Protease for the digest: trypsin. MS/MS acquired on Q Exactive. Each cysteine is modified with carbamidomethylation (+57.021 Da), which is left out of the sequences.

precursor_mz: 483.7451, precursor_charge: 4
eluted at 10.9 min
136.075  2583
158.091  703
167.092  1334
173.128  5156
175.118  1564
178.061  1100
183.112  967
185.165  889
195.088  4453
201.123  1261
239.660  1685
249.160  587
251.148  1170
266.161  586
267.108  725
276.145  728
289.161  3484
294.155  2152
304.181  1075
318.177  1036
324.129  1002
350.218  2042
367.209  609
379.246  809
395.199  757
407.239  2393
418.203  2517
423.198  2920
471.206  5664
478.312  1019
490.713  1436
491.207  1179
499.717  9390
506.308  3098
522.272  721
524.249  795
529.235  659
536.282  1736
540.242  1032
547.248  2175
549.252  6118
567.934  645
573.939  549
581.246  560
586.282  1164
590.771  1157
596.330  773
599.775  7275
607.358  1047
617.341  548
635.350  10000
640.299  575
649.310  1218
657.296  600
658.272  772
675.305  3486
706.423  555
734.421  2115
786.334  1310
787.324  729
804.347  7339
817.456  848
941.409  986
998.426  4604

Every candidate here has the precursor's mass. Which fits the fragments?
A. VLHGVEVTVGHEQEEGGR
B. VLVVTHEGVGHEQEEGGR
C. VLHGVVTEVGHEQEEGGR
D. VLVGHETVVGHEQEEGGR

The answer is A. b and y ion matches: 20 for A, 12 for B, 16 for C and 16 for D.

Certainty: near certain, 99%
Identified fragments: 175.12 = y1, 289.16 = y3, 418.20 = y4, 547.25 = y5, 675.31 = y6, 804.35 = y7, 941.41 = y8, 471.21 = y8++, 998.43 = y9, 499.72 = y9++, 549.25 = y10++, 599.78 = y11++, 649.31 = y12++, 573.94 = y16+++, 350.22 = b3, 407.24 = b4, 506.31 = b5, 635.35 = b6, 318.18 = b6++, 734.42 = b7, 158.09 = y1-NH3, 529.24 = y5-H2O, 657.30 = y6-H2O, 658.27 = y6-NH3, 786.33 = y7-H2O, 787.32 = y7-NH3, 490.71 = y9-H2O++, 491.21 = y9-NH3++, 540.24 = y10-H2O++, 590.77 = y11-H2O++, 640.30 = y12-H2O++, 617.34 = b6-H2O, 817.46 = b8-H2O, 185.17 = a2, 379.25 = a4, 478.31 = a5, 607.36 = a6, 706.42 = a7, 167.09 = int. HG-CO, 173.13 = int. VT-CO, 183.11 = int. VT-H2O, 195.09 = int. HG, 201.12 = int. VT, 251.15 = int. LH, 267.11 = int. HE, 294.16 = int. HGV, 324.13 = int. GHE, 423.20 = int. HGVE